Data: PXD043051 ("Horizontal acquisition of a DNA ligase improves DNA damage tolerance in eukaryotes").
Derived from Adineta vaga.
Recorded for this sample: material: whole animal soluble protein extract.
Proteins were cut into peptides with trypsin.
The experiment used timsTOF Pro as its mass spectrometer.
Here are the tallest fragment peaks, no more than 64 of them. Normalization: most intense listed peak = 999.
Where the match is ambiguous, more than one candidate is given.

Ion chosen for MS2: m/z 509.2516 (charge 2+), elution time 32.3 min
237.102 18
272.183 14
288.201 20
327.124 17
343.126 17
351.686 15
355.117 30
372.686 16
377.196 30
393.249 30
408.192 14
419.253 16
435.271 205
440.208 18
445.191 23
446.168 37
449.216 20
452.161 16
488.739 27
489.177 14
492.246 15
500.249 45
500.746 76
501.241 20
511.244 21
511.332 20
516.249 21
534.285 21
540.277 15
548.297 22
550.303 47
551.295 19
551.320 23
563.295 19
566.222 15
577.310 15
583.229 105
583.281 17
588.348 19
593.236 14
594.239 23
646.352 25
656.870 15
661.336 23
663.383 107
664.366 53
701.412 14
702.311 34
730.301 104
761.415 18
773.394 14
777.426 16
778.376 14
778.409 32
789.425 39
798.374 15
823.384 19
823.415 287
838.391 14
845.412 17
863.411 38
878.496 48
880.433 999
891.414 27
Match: HGC(cam)LDFIR [99%]
Mods: carbamidomethylation on C3
Chemical formula: C44H68N14O12S
Monoisotopic mass: 1016.4862 Da
Error: +2.4 ppm
Explained intensity: 68%
Cleavages seen: 6 of 7
Precursor neutral mass: 1016.489 Da
Peak identities:
| m/z | ion |
|---|---|
| 288.201 | y2 |
| 435.271 | y3 |
| 550.303 | y4 |
| 663.383 | y5 |
| 823.415 | y6 |
| 880.433 | y7 |
| 355.117 | b3 |
| 583.229 | b5 |
| 730.301 | b6 |
| 646.352 | y5-NH3 |
| 863.411 | y7-NH3 |
| 327.124 | a3 |
| 500.249 | precursor-H2O²⁺ |
| 500.746 | precursor-NH3²⁺ |
| 446.168 | internal GC(cam)LD |